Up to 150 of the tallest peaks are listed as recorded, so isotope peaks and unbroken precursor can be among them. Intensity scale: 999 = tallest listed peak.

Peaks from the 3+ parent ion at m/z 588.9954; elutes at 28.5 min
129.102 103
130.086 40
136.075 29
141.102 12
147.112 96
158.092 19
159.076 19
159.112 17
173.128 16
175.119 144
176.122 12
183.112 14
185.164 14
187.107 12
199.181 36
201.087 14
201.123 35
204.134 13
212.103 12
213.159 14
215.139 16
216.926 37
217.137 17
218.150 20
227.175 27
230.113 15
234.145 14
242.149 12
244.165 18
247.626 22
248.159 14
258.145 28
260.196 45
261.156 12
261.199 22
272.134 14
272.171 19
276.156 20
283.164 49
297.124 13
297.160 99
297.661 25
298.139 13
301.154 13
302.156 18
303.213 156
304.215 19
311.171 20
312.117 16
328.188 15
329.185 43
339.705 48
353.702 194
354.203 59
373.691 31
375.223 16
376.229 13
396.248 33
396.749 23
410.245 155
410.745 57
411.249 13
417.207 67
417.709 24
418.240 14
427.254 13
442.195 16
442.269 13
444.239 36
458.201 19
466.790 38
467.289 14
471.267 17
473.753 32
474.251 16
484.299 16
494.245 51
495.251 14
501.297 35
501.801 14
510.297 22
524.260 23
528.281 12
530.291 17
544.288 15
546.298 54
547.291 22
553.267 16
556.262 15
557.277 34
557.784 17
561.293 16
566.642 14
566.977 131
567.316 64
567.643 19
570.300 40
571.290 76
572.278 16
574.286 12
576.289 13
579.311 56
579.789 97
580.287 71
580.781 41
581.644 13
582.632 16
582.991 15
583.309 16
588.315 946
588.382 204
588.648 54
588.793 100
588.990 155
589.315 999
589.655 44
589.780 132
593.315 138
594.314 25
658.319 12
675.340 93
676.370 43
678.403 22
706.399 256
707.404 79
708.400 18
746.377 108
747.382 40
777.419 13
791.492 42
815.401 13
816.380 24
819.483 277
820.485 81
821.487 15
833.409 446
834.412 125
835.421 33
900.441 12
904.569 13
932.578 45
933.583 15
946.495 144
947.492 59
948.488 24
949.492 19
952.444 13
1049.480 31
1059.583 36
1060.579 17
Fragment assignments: 158.09: y1-17 | 159.08: internal SA | 173.13: internal IS-28 | 175.12: y1 | 176.12: y1 13C | 183.11: internal IS-18 | 185.16: internal VL-28 | 199.18: internal LL-28 | 201.09: internal AE | 201.12: internal IS | 213.16: internal VL | 227.18: internal LL | 247.63: b4^2+ | 297.16: b5^2+ | 297.66: b5^2+ 13C | 303.21: y2 | 304.22: y2 13C | 353.70: b6^2+ | 354.20: b6^2+ 13C | 373.69: y6^2+ | 410.25: b7^2+ | 410.75: b7^2+ 13C | 411.25: b7^2+ 13C2 | 417.21: y7^2+ | 417.71: y7^2+ 13C | 418.24: y3 | 466.79: b8^2+ | 467.29: b8^2+ 13C | 473.75: y8^2+ | 474.25: y8^2+ 13C | 494.25: b4 | 495.25: b4 13C | 501.30: b9-18^2+ | 501.80: b9-18^2+ 13C | 510.30: b9^2+ | 528.28: y4-18 | 530.29: y9^2+ | 546.30: y4 | 576.29: b5-17 | 582.99: parent-18^3+ | 588.99: parent^3+ | 593.32: b5 | 594.31: b5 13C | 658.32: y5-17 | 675.34: y5 | 678.40: a6 | 706.40: b6 | 707.40: b6 13C | 746.38: y6 | 747.38: y6 13C | 791.49: a7 | 815.40: y7-18 | 816.38: y7-17 | 819.48: b7 | 820.49: b7 13C | 821.49: b7 13C2 | 833.41: y7 | 834.41: y7 13C | 835.42: y7 13C2 | 946.50: y8 | 947.49: y8 13C | 948.49: y8 13C2 | 949.49: y8 13C3 | 1059.58: y9 | 1060.58: y9 13C
Likeliest peptide: ARHEVLLISAEQDKR (confidence 99%)
Precursor error: +0.1 ppm
Intensity explained: 46%
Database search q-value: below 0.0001
Neutral mass: 1763.964 Da
Residues whose order the peaks leave open: A1-E4

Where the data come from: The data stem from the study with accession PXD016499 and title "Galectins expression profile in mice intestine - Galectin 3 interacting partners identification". Sample organism: Mus musculus. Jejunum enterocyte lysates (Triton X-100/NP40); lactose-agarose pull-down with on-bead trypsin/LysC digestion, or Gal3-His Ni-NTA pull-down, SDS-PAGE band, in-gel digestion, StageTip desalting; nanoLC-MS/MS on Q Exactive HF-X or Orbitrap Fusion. Protease: trypsin. These are HCD spectra.